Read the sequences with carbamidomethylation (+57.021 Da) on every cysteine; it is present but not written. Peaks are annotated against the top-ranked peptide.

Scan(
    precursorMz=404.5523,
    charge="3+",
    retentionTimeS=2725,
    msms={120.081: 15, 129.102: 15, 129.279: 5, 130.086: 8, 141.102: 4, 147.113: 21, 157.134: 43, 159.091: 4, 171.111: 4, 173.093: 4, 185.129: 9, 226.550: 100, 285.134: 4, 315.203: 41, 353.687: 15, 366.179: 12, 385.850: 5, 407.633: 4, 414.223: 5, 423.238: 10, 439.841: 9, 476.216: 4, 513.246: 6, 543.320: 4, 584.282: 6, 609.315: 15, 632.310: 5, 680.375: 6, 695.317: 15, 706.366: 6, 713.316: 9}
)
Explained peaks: 157.134 a2 | 315.203 y3 | 147.113 y1 | 120.081 imm F | 129.102 y1-18 | 366.179 internal HLD | 185.129 b2 | 130.086 y1-17 | 513.246 internal FHLD | 680.375 y6 | 414.223 y7^2 | 543.320 y5
Leading candidate: ALEAFHLDPAK (99%)
Modifications: none
Chemical formula: C56H86N14O16
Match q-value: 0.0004
Order taken from the database: A1-L2, E3-A4, L7-D8, P9-A10

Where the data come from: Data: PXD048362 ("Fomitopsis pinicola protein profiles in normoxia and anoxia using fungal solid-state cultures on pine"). organism=Fomitopsis pinicola. Cleavage enzyme: trypsin. Acquired on Orbitrap Exploris 480.